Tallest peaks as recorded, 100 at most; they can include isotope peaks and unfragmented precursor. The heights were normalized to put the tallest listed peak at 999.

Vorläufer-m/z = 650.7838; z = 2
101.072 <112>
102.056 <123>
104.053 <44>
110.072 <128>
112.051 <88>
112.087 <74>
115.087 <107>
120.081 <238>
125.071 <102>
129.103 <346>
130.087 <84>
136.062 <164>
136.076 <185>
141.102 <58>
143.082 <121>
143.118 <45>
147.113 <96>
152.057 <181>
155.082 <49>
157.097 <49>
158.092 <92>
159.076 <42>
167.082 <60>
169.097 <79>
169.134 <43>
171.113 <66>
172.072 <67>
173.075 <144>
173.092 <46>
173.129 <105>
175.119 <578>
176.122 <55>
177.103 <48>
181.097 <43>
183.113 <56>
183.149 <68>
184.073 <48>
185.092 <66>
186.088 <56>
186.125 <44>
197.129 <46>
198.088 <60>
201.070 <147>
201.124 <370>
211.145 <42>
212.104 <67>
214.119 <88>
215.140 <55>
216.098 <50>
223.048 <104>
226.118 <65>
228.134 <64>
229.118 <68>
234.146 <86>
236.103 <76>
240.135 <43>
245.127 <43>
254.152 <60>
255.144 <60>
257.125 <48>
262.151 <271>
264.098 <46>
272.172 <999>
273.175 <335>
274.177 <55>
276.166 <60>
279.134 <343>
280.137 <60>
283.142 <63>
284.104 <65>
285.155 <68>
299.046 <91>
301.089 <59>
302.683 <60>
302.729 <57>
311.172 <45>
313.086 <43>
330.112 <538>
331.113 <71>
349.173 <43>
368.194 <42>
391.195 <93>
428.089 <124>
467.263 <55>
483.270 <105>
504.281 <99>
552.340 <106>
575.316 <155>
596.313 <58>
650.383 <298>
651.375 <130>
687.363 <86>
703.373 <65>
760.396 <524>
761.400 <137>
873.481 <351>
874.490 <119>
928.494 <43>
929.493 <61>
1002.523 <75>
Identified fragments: y1 +R 175.119; y2 +S 262.151; y3 +E 391.195; y4 +L 504.281; y5 +A 575.316; y6 +Q 703.373; y7 +G 760.396; y8 +L 873.481; y9 +E 1002.523; b2 +S[+79.9663]M 299.046; b3 +E 428.089; y1-NH3 158.092; y2-NH3 245.127; b2-H3PO4 201.070; b3-H3PO4 330.112; int(GQA) 257.125; imm. Q 101.072; imm. E 102.056; imm. M 104.053; imm. R-NH3 112.087; y1 M+1 176.122; b3-H3PO4 M+1 331.113; y7 M+1 761.400; y8 M+1 874.490
Shortlist:
#1 S[+79.9663]MELGQALESR: 0.99
Molecular formula: C49H86N15O22PS
Theoretical neutral mass: 1299.5530 Da
Precursor error: +0.0 ppm
Bond coverage: 9 of 10
Neutral mass: 1299.553 Da
Stretches of unproven order: S1-M2

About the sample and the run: Species sampled: Neurospora crassa. Recorded for this sample: strain: FGSC 2489; genotype: wild type; medium: Vogel's salts, pre-grown on 2% sucrose; treatment: glucomannodextrins; dose: 2 mM; time: 2 minute; extract: IMAC phosphopeptide enrichment. Analysis was carried out on Q Exactive.